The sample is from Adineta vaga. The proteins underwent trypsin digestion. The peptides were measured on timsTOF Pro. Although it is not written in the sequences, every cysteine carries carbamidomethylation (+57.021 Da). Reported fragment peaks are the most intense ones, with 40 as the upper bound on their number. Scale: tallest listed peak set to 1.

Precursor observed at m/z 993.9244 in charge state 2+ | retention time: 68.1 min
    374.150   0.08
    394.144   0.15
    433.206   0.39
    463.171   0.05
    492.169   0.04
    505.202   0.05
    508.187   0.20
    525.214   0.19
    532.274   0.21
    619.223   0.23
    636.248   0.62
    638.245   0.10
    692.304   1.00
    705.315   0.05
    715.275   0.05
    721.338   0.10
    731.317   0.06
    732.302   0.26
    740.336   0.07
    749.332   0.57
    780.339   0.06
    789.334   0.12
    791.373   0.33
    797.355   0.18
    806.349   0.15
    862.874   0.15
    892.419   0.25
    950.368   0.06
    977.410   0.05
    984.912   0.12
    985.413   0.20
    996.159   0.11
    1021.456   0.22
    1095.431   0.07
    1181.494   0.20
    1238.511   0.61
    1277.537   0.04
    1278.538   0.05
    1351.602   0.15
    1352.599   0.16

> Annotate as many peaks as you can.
[(374.15, "int(MNQ)"), (394.14, "b3"), (433.21, "y3"), (508.19, "b4"), (532.27, "y4"), (619.22, "b5-NH3"), (636.25, "b5"), (692.30, "y5"), (721.34, "a6"), (731.32, "b6-H2O"), (732.30, "b6-NH3"), (740.34, "y12 2+"), (749.33, "b6"), (791.37, "y6"), (797.36, "y13 2+"), (806.35, "b7"), (862.87, "y14 2+"), (892.42, "y7"), (984.91, "precursor-H2O 2+"), (985.41, "precursor-NH3 2+"), (1021.46, "y8"), (1095.43, "b9"), (1181.49, "y9"), (1238.51, "y10"), (1277.54, "b11-H2O"), (1278.54, "b11-H2O isotope"), (1351.60, "y11"), (1352.60, "y11 isotope")]

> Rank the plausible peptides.
DFMNQLGCETVCVEER
Confidence: secure

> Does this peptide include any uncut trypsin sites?
Count: 0.

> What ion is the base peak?
Peak at m/z 692.304, assigned y5: the last 5 residues (CVEER), charge 1+.